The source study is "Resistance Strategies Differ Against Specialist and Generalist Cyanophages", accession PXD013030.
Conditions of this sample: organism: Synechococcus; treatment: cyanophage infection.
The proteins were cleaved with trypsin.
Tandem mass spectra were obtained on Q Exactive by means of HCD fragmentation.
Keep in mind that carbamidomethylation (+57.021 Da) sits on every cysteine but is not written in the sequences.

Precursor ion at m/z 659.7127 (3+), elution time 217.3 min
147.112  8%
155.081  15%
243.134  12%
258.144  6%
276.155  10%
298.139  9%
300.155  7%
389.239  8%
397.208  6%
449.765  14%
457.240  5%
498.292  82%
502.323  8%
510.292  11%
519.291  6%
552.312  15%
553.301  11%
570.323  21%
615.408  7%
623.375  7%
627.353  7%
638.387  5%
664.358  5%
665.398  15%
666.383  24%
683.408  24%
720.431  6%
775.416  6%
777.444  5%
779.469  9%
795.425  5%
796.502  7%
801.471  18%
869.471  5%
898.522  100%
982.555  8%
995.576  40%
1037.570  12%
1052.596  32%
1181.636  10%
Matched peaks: y1 (147.11), y2 (276.16), y3 (389.24), y4 (502.32), y5 (615.41), y7 (801.47), y8 (898.52), y8^2 (449.77), y9 (995.58), y9^2 (498.29), y10 (1052.60), y11 (1181.64), b6 (570.32), b7 (683.41), b10 (982.56), y2-18 (258.14), b6-18 (552.31), b6-17 (553.30), b7-18 (665.40), b7-17 (666.38), b8-17 (779.47), GP internal (155.08), LE internal (243.13), LEG internal (300.16), LEGP internal (397.21), PGELL internal (510.29), PGELLI internal (623.38)
Ranked matches:
1) IGLNTALLEGPPGELLIEK - very high, 99%
Error: -1.6 ppm
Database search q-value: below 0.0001
Neutral mass: 1976.116 Da
Order not fixed by the main ion series: I1-A6, G13-E14